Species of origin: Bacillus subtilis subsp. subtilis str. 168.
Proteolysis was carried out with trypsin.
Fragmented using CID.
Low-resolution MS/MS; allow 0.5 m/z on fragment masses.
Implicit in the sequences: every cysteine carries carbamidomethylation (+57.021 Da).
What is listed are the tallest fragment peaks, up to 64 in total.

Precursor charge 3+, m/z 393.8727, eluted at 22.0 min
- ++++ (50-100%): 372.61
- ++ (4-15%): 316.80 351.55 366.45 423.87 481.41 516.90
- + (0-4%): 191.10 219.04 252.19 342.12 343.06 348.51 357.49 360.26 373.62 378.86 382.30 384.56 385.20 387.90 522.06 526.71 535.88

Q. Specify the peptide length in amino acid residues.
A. 10 residues long.

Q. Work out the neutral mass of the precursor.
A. 1178.596 Da, found by subtracting 1.00728 from the m/z and multiplying the difference by 3.

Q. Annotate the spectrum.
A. 316.80 (y5^2), 423.87 (y7^2), 481.41 (y8^2), 516.90 (y9^2), 387.90 (precursor-H2O^3)

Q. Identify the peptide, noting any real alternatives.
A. {"M[+15.9949]ADTLERVTK": 0.99}

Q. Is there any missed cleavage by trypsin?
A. Yes: after R7 (1 in all).